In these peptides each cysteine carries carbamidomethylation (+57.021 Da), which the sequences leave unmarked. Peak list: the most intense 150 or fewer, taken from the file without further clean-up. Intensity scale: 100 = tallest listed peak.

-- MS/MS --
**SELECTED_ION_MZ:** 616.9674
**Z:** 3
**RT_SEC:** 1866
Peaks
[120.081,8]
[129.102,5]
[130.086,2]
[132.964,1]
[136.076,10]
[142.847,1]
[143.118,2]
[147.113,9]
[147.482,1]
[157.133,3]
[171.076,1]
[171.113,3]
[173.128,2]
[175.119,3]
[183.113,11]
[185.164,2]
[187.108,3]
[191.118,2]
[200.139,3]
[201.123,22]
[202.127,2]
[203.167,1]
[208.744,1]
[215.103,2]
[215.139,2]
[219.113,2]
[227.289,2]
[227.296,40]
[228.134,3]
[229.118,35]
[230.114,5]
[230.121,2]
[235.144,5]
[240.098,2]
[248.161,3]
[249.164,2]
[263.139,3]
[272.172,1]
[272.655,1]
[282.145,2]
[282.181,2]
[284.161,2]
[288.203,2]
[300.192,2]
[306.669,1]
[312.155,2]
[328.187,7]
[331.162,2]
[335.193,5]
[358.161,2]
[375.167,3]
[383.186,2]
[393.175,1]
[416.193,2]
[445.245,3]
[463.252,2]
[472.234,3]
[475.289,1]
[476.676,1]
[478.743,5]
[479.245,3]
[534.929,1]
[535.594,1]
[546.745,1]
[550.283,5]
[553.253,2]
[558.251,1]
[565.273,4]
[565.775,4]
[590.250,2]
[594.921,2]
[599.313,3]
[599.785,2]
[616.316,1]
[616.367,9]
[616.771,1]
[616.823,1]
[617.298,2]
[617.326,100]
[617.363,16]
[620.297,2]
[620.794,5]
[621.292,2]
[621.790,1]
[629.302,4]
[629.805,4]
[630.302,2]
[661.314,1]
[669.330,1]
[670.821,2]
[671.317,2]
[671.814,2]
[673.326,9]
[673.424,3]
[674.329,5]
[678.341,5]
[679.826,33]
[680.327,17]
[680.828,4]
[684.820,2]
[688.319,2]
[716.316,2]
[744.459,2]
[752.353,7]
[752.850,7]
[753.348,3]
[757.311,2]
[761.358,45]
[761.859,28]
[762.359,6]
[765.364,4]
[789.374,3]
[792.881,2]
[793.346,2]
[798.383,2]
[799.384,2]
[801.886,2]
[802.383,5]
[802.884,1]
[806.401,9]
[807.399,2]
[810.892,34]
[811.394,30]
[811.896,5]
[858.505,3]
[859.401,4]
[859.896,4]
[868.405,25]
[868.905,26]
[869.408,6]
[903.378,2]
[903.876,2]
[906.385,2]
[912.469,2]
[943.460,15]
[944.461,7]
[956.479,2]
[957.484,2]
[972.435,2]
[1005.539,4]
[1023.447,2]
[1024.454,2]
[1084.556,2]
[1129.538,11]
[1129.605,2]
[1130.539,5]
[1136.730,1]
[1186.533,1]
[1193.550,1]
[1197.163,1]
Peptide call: LDVYTQWHQQSQSTK (near certain)
Molecular formula: C81H121N23O27; Error: +0.1 ppm; Intensity explained: 61%; Bond coverage: 14 of 14; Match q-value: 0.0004; From protein: Palladin (PALLD, Q8WX93); Taxon: Homo sapiens; Measured neutral mass: 1847.880 Da
Fragment ions: y1-H2O = 129.102; y1-NH3 = 130.086; Y immonium = 136.076; y1 = 147.113; int DV-CO = 187.108; a2 = 201.123; a2 isotope = 202.127; int DV = 215.103; b2 = 229.118; int TQ = 230.114; b2 isotope = 230.121; int VY-CO = 235.144; y2 = 248.161; int VY = 263.139; a3 = 300.192; b3 = 328.187; y6-NH3++ = 331.162; y3 = 335.193; int YTQ-H2O = 375.167; int YTQ = 393.175; int TQW = 416.193; y4-H2O = 445.245; y4 = 463.252; y8++ = 472.234; y5 = 550.283; int TQWH = 553.253; y9++ = 565.273; y9++ isotope = 565.775; y10-H2O++ = 620.297; y10-NH3++ = 620.794; y10-NH3++ isotope = 621.292; y10-NH3++ 2nd isotope = 621.790; y10++ = 629.302; y10++ isotope = 629.805; y10++ 2nd isotope = 630.302; y6-NH3 = 661.314; y11-H2O++ = 670.821; y11-H2O++ isotope = 671.317; y11-H2O++ 2nd isotope = 671.814; y6 = 678.341; y11++ = 679.826; y11++ isotope = 680.327; y11++ 2nd isotope = 680.828; b11-H2O++ = 684.820; y12-H2O++ = 752.353; y12-NH3++ = 752.850; y12-NH3++ isotope = 753.348; y12++ = 761.358; y12++ isotope = 761.859; y12++ 2nd isotope = 762.359; y7-NH3 = 789.374; y13-H2O++ = 801.886; y13-NH3++ = 802.383; y13-NH3++ isotope = 802.884; y7 = 806.401; y7 isotope = 807.399; y13++ = 810.892; y13++ isotope = 811.394; y13++ 2nd isotope = 811.896; y14-H2O++ = 859.401; y14-H2O++ isotope = 859.896; y14++ = 868.405; y14++ isotope = 868.905; y14++ 2nd isotope = 869.408; y8 = 943.460; y8 isotope = 944.461; y9 = 1129.538; y9 isotope = 1130.539

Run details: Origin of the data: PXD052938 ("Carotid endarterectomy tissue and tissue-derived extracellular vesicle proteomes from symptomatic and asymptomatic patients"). Taxonomy: Homo sapiens. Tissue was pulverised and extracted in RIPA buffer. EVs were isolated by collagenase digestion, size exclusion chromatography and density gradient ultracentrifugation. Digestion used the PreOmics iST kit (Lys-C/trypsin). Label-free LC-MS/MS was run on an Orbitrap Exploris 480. The protein sample was treated with trypsin for digestion. Which instrument and fragmentation? Orbitrap Exploris 480 and HCD.